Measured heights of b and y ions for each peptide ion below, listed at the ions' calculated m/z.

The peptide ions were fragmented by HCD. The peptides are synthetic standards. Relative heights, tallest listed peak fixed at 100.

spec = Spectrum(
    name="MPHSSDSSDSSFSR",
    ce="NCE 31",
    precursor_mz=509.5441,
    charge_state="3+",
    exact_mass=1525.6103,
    mz_array=[175.119, 205.113, 229.101, 248.629, 262.151, 292.145, 328.129, 366.159, 371.645, 409.219, 415.161, 453.191, 472.674, 496.251, 516.190, 540.224, 583.283, 649.766, 655.250, 698.310, 742.282, 785.342, 829.315, 872.374, 944.341, 1031.373, 1161.465],
    intensity_array=[13.0, 4.0, 2.0, 4.0, 32.0, 1.0, 7.0, 10.0, 5.0, 70.0, 2.0, 5.0, 7.0, 82.0, 3.0, 4.0, 100.0, 3.0, 16.0, 59.0, 17.0, 13.0, 6.0, 3.0, 10.0, 2.0, 3.0],
    ann=["y(1)", "y(3)^2", "b(2)", "y(4)^2", "y(2)", "y(5)^2", "b(6)^2", "b(3)", "b(7)^2", "y(3)", "b(8)^2", "b(4)", "b(9)^2", "y(4)", "b(10)^2", "b(5)", "y(5)", "y(12)^2", "b(6)", "y(6)", "b(7)", "y(7)", "b(8)", "y(8)", "b(9)", "b(10)", "y(11)"]
)

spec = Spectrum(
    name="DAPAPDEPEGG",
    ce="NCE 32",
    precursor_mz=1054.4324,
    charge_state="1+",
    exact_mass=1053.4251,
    mz_array=[187.071, 262.103, 284.124, 355.161, 359.156, 488.199, 696.284, 700.278, 771.316, 793.336, 868.368, 939.405],
    intensity_array=[2.0, 7.0, 22.0, 8.0, 100.0, 7.0, 13.0, 78.0, 5.0, 2.0, 28.0, 1.0],
    ann=["b(2)", "y(3)", "b(3)", "b(4)", "y(4)", "y(5)", "b(7)", "y(7)", "y(8)", "b(8)", "y(9)", "y(10)"]
)

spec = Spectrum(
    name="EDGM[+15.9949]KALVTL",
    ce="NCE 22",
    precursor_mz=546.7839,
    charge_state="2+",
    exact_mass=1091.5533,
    mz_array=[132.102, 233.150, 245.077, 302.098, 332.218, 430.713, 445.302, 449.134, 481.237, 644.434, 648.266, 761.350, 791.470, 848.491, 860.418, 961.466, 963.518],
    intensity_array=[20.0, 100.0, 4.0, 2.0, 10.0, 6.0, 2.0, 2.0, 28.0, 4.0, 3.0, 13.0, 1.0, 6.0, 56.0, 12.0, 1.0],
    ann=["y(1)", "y(2)", "b(2)", "b(3)", "y(3)", "b(8)^2", "y(4)", "b(4)", "b(9)^2", "y(6)", "b(6)", "b(7)", "y(7)", "y(8)", "b(8)", "b(9)", "y(9)"]
)

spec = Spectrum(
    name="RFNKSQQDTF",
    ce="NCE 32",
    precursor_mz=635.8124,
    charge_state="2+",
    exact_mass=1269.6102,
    mz_array=[166.086, 267.134, 304.177, 418.220, 445.236, 502.749, 546.315, 553.273, 633.347, 761.405, 889.464, 1004.491],
    intensity_array=[29.0, 36.0, 13.0, 41.0, 25.0, 100.0, 44.0, 46.0, 19.0, 50.0, 30.0, 32.0],
    ann=["y(1)", "y(2)", "b(2)", "b(3)", "b(7)^2", "b(8)^2", "b(4)", "b(9)^2", "b(5)", "b(6)", "b(7)", "b(8)"]
)

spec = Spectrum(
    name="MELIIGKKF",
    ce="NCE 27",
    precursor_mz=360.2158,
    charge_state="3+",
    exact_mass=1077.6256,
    mz_array=[166.086, 240.152, 261.090, 294.181, 296.694, 353.237, 374.174, 409.779, 422.276, 457.281, 474.300, 479.298, 487.258, 592.382, 705.466, 818.550],
    intensity_array=[15.0, 4.0, 35.0, 46.0, 13.0, 20.0, 35.0, 22.0, 10.0, 2.0, 30.0, 100.0, 5.0, 96.0, 42.0, 2.0],
    ann=["y(1)", "y(4)^2", "b(2)", "y(2)", "y(5)^2", "y(6)^2", "b(3)", "y(7)^2", "y(3)", "b(8)^2", "y(8)^2", "y(4)", "b(4)", "y(5)", "y(6)", "y(7)"]
)

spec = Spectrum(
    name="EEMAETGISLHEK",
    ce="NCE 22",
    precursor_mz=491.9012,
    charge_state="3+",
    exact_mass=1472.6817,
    mz_array=[147.113, 207.111, 259.092, 276.155, 307.169, 363.711, 392.222, 413.214, 442.745, 507.267, 526.298, 542.785, 608.306, 613.330, 672.827, 726.414, 748.282, 783.436, 884.484, 1013.526, 1084.563],
    intensity_array=[2.0, 2.0, 6.0, 3.0, 5.0, 2.0, 11.0, 4.0, 44.0, 43.0, 3.0, 100.0, 70.0, 23.0, 3.0, 5.0, 2.0, 10.0, 10.0, 3.0, 1.0],
    ann=["y(1)", "y(3)^2", "b(2)", "y(2)", "y(5)^2", "y(6)^2", "y(7)^2", "y(3)", "y(8)^2", "y(9)^2", "y(4)", "y(10)^2", "y(11)^2", "y(5)", "y(12)^2", "y(6)", "b(7)", "y(7)", "y(8)", "y(9)", "y(10)"]
)

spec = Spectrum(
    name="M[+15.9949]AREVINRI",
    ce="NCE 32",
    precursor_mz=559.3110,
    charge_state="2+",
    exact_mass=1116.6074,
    mz_array=[402.246, 493.764, 515.330, 603.292, 614.398, 716.376, 743.441],
    intensity_array=[25.0, 100.0, 50.0, 25.0, 50.0, 50.0, 75.0],
    ann=["y(3)", "b(8)^2", "y(4)", "b(5)", "y(5)", "b(6)", "y(6)"]
)

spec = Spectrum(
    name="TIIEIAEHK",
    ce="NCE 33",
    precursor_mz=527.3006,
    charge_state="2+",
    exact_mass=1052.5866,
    mz_array=[147.113, 215.139, 284.172, 328.223, 413.214, 420.235, 457.266, 476.777, 484.251, 597.336, 726.378, 839.462],
    intensity_array=[14.0, 61.0, 33.0, 7.0, 9.0, 13.0, 4.0, 4.0, 21.0, 35.0, 49.0, 100.0],
    ann=["y(1)", "b(2)", "y(2)", "b(3)", "y(3)", "y(7)^2", "b(4)", "y(8)^2", "y(4)", "y(5)", "y(6)", "y(7)"]
)